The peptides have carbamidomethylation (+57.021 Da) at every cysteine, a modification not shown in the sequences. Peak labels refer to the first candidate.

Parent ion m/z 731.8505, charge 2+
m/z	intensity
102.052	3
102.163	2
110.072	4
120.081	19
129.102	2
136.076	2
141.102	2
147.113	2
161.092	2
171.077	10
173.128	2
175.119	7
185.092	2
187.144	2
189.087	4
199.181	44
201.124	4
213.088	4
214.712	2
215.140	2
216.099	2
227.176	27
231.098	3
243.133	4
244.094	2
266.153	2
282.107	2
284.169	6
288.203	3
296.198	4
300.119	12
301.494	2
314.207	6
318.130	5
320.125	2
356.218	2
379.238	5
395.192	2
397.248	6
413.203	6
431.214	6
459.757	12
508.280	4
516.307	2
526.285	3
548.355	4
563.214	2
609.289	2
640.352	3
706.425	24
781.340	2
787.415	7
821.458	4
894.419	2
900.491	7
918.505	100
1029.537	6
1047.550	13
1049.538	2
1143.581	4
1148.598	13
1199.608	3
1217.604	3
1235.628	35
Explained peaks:
147.113	y1
284.169	y2
640.352	y5
787.415	y6
900.491	y7
1029.537	y8
1143.581	y9
320.125	b3
563.214	b5
129.102	y1-H2O
508.280	y4-NH3
110.072	Imm-H
120.081	Imm-F
Peptide matches:
* DGFNELFDQLHK [0.90]
Mods: none | Elemental formula: C66H95N17O21 | Intensity explained: 14% | Cleavages seen: 7 of 11 | From protein: 7-methylguanosine phosphate-specific 5'-nucleotidase (NT5C3B, Q5ZKF6) | Protein's organism: Gallus gallus | Observed mass: 1461.686 Da | Order not shown by the fragments: D1-F3, D8-L10
Another precursor seems to contribute: LLSTEPDGTFLLR, charge 2, m/z 731.40; its peaks: y1 175.119, b2 227.176, y2 288.203, b3 314.207, y4 548.355, y6 706.425, y7 821.458, y8 918.505, y9 1047.550, y10 1148.598, y11 1235.628

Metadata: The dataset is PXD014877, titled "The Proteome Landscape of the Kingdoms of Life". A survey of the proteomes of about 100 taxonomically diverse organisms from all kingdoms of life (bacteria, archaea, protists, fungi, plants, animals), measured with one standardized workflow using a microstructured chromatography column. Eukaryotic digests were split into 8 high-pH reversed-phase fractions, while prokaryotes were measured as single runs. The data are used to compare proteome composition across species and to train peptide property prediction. Recorded for this sample: organism: Gallus gallus; fraction: high-pH fraction 7. enzyme=trypsin. Fragmentation was carried out by HCD, with Q Exactive as the instrument.